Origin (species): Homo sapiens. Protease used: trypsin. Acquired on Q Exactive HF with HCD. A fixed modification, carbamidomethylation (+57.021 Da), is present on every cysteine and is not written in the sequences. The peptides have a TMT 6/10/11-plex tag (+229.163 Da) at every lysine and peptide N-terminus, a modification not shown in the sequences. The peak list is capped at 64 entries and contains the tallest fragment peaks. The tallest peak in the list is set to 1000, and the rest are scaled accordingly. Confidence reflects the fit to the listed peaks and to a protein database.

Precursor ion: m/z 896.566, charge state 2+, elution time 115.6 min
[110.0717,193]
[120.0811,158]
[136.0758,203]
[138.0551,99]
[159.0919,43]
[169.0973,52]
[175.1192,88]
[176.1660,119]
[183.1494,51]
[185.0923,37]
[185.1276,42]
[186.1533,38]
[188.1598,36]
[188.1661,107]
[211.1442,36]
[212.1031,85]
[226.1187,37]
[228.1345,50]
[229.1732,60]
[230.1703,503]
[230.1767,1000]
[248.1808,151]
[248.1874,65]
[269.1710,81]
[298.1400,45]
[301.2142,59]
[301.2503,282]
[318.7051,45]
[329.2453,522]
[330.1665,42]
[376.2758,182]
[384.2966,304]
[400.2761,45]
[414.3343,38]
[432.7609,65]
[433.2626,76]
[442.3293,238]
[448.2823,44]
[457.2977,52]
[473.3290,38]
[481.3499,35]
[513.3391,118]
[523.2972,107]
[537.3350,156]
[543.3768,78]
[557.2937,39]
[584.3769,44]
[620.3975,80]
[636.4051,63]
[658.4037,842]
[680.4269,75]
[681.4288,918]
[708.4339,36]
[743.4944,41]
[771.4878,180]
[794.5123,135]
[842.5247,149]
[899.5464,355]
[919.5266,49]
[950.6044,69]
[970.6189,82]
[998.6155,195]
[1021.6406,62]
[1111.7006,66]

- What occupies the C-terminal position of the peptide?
  K, that is, lysine.

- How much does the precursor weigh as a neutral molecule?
  1791.117 Da, where the mass equals 2 times (m/z − 1.00728).

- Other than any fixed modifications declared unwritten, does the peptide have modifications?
  No, none.

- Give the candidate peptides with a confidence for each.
  DSILINLIPAHK, good, 90%

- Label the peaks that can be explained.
  110.07 [H immonium] | 230.17 [tag ion] | 376.28 [y1] | 513.34 [y2] | 584.38 [y3] | 658.40 [b4] | 681.43 [y4] | 743.49 [a5] | 771.49 [b5] | 794.51 [y5] | 970.62 [a7] | 998.62 [b7] | 1021.64 [y7] | 1111.70 [b8]

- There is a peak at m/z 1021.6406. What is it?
  m/z 1021.6406: y7, the last 7 residues (NLIPAHK), charge 1+.